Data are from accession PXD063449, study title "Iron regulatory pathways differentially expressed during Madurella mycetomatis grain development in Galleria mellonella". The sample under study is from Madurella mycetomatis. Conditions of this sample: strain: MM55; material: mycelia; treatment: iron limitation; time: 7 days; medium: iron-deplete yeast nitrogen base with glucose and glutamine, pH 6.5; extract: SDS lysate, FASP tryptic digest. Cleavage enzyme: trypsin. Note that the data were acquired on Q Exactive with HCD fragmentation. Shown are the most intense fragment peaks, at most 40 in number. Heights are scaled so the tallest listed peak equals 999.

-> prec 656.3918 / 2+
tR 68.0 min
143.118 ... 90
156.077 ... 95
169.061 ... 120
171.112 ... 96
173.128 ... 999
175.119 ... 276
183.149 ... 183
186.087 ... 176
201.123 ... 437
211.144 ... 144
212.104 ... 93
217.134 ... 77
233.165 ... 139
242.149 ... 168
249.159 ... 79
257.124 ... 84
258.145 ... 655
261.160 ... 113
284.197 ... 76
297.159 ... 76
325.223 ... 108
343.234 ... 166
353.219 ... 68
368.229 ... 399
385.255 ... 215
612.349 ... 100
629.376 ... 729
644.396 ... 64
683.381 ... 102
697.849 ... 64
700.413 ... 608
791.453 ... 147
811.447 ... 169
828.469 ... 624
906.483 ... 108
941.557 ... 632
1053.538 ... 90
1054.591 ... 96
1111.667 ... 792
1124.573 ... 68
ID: TVGLLQAPFPIR - 99%
Modifications: none | Elemental formula: C62H102N16O15 | Species: Madurella mycetomatis | Neutral mass: 1310.769 Da
Peak identities:
int. GL-CO: 143.12
int. GL: 171.11
a2: 173.13
y1: 175.12
int. PI-CO: 183.15
b2: 201.12
int. PI: 211.14
int. LQ: 242.15
b3: 258.15
int. GLL: 284.20
int. QAP: 297.16
b4-H2O: 353.22
y3-NH3: 368.23
y3: 385.26
y5-NH3: 612.35
y5: 629.38
y6-NH3: 683.38
y6: 700.41
y7-NH3: 811.45
y7: 828.47
y8: 941.56
y10: 1111.67